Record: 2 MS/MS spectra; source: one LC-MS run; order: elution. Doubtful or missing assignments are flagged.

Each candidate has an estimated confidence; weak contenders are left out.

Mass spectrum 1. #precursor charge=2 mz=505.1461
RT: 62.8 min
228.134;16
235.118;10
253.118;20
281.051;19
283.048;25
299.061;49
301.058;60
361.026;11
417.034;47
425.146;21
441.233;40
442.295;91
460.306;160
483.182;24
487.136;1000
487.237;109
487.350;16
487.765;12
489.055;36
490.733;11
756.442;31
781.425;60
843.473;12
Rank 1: none found

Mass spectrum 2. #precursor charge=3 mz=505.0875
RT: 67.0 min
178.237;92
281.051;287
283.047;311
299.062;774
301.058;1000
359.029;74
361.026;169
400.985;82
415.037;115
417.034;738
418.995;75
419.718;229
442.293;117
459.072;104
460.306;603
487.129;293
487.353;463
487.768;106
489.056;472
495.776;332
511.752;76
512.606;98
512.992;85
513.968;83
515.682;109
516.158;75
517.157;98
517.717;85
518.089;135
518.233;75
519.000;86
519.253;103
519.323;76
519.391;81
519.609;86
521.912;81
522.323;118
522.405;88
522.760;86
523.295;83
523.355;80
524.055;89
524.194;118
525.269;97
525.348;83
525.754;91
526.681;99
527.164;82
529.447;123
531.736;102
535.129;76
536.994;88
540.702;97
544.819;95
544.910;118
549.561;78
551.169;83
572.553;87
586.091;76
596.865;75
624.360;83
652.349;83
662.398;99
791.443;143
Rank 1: unknown

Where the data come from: The material is from Homo sapiens. HLA class I (W6/32) and class II (Tü39, L243) peptide complexes immunoaffinity purified from tissue; peptides analysed by reversed-phase nanoLC-MS/MS on LTQ Orbitrap, five technical replicates per sample; Proteome Discoverer search, unspecific cleavage, 5% FDR. Sample conditions: material: non-tumor kidney tissue; clinical group: non-tumor tissue of ccRCC patient. The peptides under study were measured in the absence of a protease digestion step. The instrument was LTQ Orbitrap, and the fragmentation method was CID.